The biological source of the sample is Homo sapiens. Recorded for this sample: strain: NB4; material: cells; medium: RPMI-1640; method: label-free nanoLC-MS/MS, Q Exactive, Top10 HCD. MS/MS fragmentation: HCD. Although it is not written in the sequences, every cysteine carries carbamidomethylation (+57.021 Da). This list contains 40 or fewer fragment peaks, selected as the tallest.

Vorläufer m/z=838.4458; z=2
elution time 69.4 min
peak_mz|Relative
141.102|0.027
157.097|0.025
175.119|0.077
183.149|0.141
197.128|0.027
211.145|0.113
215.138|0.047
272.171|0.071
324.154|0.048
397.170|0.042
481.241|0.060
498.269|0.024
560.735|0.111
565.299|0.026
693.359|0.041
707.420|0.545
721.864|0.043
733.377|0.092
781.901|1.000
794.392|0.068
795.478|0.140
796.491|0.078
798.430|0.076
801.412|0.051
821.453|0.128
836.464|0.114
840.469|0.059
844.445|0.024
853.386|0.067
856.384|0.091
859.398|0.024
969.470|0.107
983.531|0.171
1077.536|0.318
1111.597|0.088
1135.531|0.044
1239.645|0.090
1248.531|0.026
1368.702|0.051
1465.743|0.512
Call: LPPEQQFEPPLQPR - 99%
Chemical formula: C77H118N20O22; Calculated mass: 1674.8730 Da; Bonds covered: 10 of 13; From protein: 2-aminoethanethiol dioxygenase (ADO, Q96SZ5); Residues: 147-160; Protein's organism: Homo sapiens; Neutral mass: 1674.877 Da
Fragment assignments: 175.119 is y1+, 272.171 is y2+, 707.420 is y6+, 836.464 is y7+, 983.531 is y8+, 1111.597 is y9+, 1239.645 is y10+, 1368.702 is y11+, 1465.743 is y12+, 733.377 is y12++, 781.901 is y13++, 211.145 is b2+, 565.299 is b5+, 693.359 is b6+, 969.470 is b8+, 183.149 is a2+, 324.154 is internal PPE